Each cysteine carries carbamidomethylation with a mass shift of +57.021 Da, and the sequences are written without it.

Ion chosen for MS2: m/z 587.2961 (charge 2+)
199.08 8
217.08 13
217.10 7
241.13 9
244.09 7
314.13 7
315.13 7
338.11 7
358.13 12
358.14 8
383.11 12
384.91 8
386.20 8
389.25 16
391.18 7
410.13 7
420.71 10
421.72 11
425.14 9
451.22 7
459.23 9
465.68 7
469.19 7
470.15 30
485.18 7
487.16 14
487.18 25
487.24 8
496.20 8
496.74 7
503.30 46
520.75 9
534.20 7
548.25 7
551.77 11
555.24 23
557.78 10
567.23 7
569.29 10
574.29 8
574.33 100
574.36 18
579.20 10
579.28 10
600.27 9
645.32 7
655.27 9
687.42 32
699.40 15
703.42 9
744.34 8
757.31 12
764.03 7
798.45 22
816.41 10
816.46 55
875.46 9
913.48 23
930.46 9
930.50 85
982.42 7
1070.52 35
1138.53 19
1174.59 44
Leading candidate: NENELANTLR 0.99
Mods: none
Formula: C47H80N16O19
Precursor mass error: -0.8 ppm
Share of listed intensity explained: 46%
Bond coverage: 6 of 9
Organism: Caulobacter vibrioides
Order taken from the database: N1-E2, T8-R10
What each peak is: b2 at 244.09, b3 at 358.14, y3 at 389.25, b4-NH3 at 470.15, b4 at 487.18, y4 at 503.30, y5 at 574.33, b5 at 600.27, y6 at 687.42, y7-H2O at 798.45, y7 at 816.46, y8-NH3 at 913.48, y8 at 930.50

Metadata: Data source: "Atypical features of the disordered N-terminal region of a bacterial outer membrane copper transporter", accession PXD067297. The sample analysed here came from Caulobacter vibrioides NA1000. Sample details: strain: NA1000; medium: PYE. The peptides result from digestion with trypsin. These spectra were measured on timsTOF Pro.